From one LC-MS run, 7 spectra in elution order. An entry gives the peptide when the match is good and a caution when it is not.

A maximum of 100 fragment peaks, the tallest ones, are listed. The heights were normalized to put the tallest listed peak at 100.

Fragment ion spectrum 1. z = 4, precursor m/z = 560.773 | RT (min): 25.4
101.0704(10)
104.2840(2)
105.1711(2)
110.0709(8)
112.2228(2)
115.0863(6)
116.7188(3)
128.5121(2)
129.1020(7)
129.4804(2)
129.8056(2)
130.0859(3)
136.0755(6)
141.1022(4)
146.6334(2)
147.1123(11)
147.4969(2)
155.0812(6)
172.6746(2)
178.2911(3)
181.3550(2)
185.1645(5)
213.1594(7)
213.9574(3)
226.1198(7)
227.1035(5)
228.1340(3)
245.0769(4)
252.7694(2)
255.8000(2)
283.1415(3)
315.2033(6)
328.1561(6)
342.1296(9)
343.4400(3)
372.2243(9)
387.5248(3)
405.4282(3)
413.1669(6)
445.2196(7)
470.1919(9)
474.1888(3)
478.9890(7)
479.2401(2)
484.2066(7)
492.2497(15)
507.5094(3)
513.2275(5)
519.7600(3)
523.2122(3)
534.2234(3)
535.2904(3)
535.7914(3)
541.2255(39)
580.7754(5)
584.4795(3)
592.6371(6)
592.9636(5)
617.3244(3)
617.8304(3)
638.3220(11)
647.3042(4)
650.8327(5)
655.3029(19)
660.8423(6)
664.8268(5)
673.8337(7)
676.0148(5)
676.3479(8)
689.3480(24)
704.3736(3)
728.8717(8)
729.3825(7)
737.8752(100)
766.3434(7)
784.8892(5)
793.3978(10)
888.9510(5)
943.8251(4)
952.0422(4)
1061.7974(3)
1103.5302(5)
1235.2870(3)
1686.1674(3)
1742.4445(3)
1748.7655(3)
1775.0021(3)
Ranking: {"APEDAGPQPGSYEIRHYGPAK": "99%"}
Calculated monoisotopic mass: 2239.0658 Da
Share of listed intensity explained: 61%
Bonds covered: 12 of 20
Peak annotations:
y13++	737.8752
b6	541.2255
y12++	689.3480
y13+++	492.2497
y1	147.1123
imm(Q)	101.0704
y14-NH3++	793.3978
y4	372.2243
internal PED	342.1296
internal PEDAG	470.1919
y13-H2O++	728.8717
imm(H)	110.0709
b8	766.3434
b5	484.2066
y1-H2O	129.1020
internal PQ	226.1198
b4	413.1669
y11++	660.8423
internal GP	155.0812
y3	315.2033
imm(Y)	136.0755
internal PE	227.1035
a6	513.2275
internal ED	245.0769
internal PGSYEI	647.3042
a2	141.1022
b6-H2O	523.2122
y10++ isotope	617.8304
internal GPQ	283.1415
y1-NH3	130.0859
y10++	617.3244
y5	535.2904
y9++	535.7914
internal PGSYE	534.2234

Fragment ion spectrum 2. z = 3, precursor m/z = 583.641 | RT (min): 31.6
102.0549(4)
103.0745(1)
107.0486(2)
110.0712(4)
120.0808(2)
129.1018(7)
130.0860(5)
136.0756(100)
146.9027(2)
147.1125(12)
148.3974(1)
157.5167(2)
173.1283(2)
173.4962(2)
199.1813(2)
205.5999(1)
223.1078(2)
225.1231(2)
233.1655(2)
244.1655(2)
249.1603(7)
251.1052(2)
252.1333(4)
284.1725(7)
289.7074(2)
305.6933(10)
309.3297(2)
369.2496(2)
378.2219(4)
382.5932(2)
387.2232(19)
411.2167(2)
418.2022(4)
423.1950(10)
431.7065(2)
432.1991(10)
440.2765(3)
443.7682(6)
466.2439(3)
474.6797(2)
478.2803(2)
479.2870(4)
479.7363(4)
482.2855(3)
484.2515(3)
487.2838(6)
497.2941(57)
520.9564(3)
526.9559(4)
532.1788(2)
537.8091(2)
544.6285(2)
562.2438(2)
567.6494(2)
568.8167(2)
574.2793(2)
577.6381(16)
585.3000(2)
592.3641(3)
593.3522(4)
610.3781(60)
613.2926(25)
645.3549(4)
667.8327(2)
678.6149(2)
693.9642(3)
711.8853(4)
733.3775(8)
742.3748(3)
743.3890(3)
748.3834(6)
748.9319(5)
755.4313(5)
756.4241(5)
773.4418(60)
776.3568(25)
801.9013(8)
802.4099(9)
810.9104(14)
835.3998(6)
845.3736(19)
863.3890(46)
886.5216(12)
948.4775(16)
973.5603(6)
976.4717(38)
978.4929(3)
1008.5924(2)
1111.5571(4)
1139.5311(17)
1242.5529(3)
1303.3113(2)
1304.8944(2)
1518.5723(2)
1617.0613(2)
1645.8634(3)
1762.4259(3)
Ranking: {"[Acetyl]-ERVGEYSLYIGRHK": "99%"}
Calculated monoisotopic mass: 1747.9006 Da
Share of listed intensity explained: 81%
Bonds covered: 10 of 13
Peak annotations:
imm(Y)	136.0756
y6	773.4418
y5	610.3781
y4	497.2941
b7	863.3890
b8	976.4717
b5	613.2926
b6	776.3568
b7-H2O	845.3736
y6++	387.2232
b9	1139.5311
a8	948.4775
precursor-H2O+++	577.6381
y7	886.5216
y1	147.1125
b7-H2O++	423.1950
b7++	432.1991
y5++	305.6933
b13++ isotope	802.4099
b13++	801.9013
b12++	733.3775
y1-H2O	129.1018
y2	284.1725
y7++	443.7682
y8	973.5603
y8++	487.2838
a7	835.3998
y6-NH3	756.4241
y1-NH3	130.0860
imm(H)	110.0712
y5-NH3	593.3522
imm(E)	102.0549
y4-H2O	479.2870
b8-H2O++	479.7363
b4	484.2515
y3	440.2765
b4-H2O	466.2439
y8-H2O++	478.2803
y9++	568.8167
a5	585.3000

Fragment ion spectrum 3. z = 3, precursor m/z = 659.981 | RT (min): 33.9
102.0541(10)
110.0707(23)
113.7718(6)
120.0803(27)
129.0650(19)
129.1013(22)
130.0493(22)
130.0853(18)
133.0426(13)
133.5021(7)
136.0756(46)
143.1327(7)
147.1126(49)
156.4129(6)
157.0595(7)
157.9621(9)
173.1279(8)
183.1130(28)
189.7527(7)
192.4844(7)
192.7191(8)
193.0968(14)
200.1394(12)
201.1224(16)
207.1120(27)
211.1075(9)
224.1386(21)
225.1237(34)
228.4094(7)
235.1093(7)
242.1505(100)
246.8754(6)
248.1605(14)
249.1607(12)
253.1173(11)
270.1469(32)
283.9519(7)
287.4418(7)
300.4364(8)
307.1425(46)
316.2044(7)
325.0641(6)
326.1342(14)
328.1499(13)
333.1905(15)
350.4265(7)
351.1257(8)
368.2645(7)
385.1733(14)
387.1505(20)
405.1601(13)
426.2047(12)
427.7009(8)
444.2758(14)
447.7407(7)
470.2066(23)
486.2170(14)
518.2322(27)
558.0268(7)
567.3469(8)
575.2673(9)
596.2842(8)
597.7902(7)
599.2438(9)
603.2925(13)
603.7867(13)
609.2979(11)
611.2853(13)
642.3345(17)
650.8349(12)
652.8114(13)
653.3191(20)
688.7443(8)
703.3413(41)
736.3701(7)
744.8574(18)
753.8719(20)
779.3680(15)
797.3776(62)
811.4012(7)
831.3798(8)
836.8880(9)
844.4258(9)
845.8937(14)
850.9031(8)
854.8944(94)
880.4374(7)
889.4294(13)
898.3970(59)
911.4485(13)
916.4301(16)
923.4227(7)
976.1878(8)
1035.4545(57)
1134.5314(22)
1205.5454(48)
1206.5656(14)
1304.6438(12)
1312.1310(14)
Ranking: {"[Acetyl]-NLDSTTVAVHGEEIYC[Carbamidomethyl]K": "99%"}
Calculated monoisotopic mass: 1976.9150 Da
Share of listed intensity explained: 59%
Bonds covered: 13 of 16
Peak annotations:
a2	242.1505
y15++	854.8944
y14++	797.3776
y7	898.3970
y8	1035.4545
y1	147.1126
y10	1205.5454
imm(Y)	136.0756
y2	307.1425
y12++	703.3413
b2	270.1469
internal TV-H2O	183.1130
y8++	518.2322
imm(H)	110.0707
y3	470.2066
y9	1134.5314
y1-H2O	129.1013
y13++	753.8719
a1	129.0650
y1-NH3	130.0853
y13-H2O++	744.8574
b16++	916.4301
internal TV	201.1224
b3	385.1733
y15-H2O++	845.8937
y10++	603.2925
internal DSTT	405.1601
imm(C(cam))	133.0426
y16++	911.4485
y11++	652.8114
y11	1304.6438
b2-NH3	253.1173
imm(E)	102.0541
internal TV-CO	173.1279
b1	157.0595

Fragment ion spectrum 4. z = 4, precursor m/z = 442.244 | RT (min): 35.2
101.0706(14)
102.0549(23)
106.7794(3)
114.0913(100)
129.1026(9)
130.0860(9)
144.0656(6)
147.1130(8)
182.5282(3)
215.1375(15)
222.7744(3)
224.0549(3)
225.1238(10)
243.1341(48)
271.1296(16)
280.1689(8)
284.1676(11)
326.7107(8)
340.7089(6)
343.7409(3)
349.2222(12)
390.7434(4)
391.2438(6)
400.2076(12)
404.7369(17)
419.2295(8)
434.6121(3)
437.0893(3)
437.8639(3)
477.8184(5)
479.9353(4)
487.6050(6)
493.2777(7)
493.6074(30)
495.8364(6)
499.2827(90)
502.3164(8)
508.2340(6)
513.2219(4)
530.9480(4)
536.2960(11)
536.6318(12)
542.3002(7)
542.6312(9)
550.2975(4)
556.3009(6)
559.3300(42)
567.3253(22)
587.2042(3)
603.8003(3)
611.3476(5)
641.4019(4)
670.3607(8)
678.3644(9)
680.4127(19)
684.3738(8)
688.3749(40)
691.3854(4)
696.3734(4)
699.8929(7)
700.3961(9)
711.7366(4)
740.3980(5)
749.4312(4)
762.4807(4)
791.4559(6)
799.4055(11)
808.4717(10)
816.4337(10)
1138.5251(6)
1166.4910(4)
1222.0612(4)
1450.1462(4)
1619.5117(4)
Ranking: {"[Acetyl]-VEPLRAELQEGARQK": "99%"}
Calculated monoisotopic mass: 1764.9482 Da
Share of listed intensity explained: 64%
Bonds covered: 9 of 14
Peak annotations:
a1	114.0913
y13+++	499.2827
a2	243.1341
y5	559.3300
y6	688.3749
imm(E)	102.0549
internal PLRAE	567.3253
internal PLRAEL	680.4127
b2	271.1296
imm(Q)	101.0706
y7-NH3++	400.2076
y7-NH3	799.4055
y7	816.4337
y14+++ isotope	542.6312
y12++ isotope	700.3961
y1-H2O	129.1026
y1-NH3	130.0860
y4	502.3164
y5++	280.1689
y6-H2O	670.3607
b7++	419.2295
y1	147.1130
y14+++	542.3002
y12++	699.8929
y10-H2O++	556.3009
b6-NH3	691.3854

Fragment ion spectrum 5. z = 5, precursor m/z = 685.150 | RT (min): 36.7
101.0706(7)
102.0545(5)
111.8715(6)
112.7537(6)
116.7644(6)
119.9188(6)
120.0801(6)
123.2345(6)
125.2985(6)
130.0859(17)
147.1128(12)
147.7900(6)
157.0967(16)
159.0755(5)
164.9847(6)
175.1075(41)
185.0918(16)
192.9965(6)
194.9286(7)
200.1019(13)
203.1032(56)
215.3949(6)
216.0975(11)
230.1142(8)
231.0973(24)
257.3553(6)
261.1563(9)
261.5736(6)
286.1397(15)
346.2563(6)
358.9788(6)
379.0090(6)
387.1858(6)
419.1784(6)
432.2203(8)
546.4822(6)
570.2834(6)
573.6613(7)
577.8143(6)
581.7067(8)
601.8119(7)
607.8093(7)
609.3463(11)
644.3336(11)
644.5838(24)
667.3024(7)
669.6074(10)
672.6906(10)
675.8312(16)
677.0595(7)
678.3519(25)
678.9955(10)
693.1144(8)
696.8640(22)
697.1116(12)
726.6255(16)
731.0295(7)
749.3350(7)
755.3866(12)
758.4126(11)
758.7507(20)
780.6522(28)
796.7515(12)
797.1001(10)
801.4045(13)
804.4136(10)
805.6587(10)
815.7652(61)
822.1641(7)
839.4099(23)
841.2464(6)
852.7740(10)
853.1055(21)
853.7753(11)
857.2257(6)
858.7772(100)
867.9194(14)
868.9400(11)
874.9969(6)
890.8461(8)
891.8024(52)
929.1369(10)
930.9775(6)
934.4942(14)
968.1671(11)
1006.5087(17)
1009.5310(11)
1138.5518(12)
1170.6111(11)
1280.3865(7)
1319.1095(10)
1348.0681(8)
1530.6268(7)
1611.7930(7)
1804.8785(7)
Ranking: {"TTTTNTQVEGDDEAAFLERLARREERRQK picked at isotope +1": "70%", "TTTTN[Deamidated]TQVEGDDEAAFLERLARREERRQK": "10%", "TTTTNTQ[Deamidated]VEGDDEAAFLERLARREERRQK": "10%"}
Peak annotations for the leading candidate:
y21+++	858.7772
y20+++	815.7652
b2	203.1032
y22+++	891.8024
a2	175.1075
y18+++ isotope	758.7507
y1-NH3	130.0859
b2-H2O	185.0918
b3-H2O	286.1397
y23+++	934.4942
y19+++	796.7515
y1	147.1128
y18+++	758.4126
y24+++	968.1671
y16+++	677.0595
imm(Q)	101.0706
imm(F)	120.0801
b4-H2O	387.1858
imm(E)	102.0545

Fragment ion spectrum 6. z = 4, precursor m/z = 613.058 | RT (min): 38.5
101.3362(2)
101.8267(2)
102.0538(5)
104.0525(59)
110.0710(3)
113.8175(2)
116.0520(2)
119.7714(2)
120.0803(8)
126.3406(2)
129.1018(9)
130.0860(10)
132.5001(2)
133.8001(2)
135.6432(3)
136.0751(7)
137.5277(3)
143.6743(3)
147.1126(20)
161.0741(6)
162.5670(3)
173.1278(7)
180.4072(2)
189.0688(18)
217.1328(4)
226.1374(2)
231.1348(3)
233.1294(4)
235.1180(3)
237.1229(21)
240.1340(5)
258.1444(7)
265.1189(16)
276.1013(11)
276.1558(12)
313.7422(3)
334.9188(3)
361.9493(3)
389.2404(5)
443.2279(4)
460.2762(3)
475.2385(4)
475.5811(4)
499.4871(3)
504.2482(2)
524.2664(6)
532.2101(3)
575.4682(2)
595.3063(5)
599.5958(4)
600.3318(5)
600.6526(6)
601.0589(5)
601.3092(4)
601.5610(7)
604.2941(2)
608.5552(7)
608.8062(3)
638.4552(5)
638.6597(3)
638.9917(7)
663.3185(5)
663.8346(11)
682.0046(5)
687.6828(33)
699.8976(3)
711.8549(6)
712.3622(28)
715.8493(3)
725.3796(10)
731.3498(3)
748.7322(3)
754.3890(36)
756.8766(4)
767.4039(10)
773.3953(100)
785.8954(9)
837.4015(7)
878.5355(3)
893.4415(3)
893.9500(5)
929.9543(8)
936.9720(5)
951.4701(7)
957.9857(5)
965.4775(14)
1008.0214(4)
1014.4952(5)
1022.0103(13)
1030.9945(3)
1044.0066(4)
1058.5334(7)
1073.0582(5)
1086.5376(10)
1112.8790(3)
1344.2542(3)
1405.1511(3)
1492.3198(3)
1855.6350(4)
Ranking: {"MGSIFDREDQASPRAGSLAALEK": "99%"}
Calculated monoisotopic mass: 2448.2067 Da
Share of listed intensity explained: 49%
Bonds covered: 9 of 22
Peak annotations:
y22+++	773.3953
imm(M)	104.0525
y21+++	754.3890
y19+++	687.6828
y1	147.1126
b2	189.0688
y19-H2O++	1022.0103
y2	276.1558
b3	276.1013
y1-NH3	130.0860
y20+++	725.3796
y1-H2O	129.1018
imm(F)	120.0803
y2-H2O	258.1444
precursor-H2O++++	608.5552
a2	161.0741
imm(E)	102.0538
y3	389.2404
y4	460.2762
b20++	1030.9945
y18+++	638.6597
precursor-NH3++++	608.8062

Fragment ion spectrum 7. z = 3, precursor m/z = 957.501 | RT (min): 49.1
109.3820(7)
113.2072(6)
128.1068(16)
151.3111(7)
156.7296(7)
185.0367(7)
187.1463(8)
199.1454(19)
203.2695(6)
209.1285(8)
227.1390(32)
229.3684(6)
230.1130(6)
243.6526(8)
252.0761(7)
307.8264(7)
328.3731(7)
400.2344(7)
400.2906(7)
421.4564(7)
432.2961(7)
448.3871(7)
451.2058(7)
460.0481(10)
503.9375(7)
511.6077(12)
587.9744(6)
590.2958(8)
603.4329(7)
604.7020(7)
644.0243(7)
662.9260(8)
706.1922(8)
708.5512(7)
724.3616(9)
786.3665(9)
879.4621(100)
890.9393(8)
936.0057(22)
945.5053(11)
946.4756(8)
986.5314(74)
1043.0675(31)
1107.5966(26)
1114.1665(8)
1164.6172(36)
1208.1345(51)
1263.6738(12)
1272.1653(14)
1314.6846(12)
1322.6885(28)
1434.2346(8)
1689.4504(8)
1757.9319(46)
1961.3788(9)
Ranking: {"[Acetyl]-LATQSNEITIPVTFESRAQLGGPEAAK": "90%"}
Calculated monoisotopic mass: 2869.4822 Da
Share of listed intensity explained: 63%
Bonds covered: 9 of 26
Peak annotations:
y17++	879.4621
y19++	986.5314
y23++	1208.1345
y17	1757.9319
y22++	1164.6172
b2	227.1390
y20++	1043.0675
y25++	1322.6885
y21++	1107.5966
y18++	936.0057
a2	199.1454
a1	128.1068
y24++	1272.1653
b7	786.3665
b2-H2O	209.1285
internal TQ	230.1130

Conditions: The sample analysed here came from Homo sapiens. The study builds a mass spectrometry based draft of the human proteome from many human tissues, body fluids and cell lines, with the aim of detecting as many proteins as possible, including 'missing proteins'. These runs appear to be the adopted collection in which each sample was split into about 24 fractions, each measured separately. Peptides were generated by digestion with trypsin. Precursors were fragmented using HCD.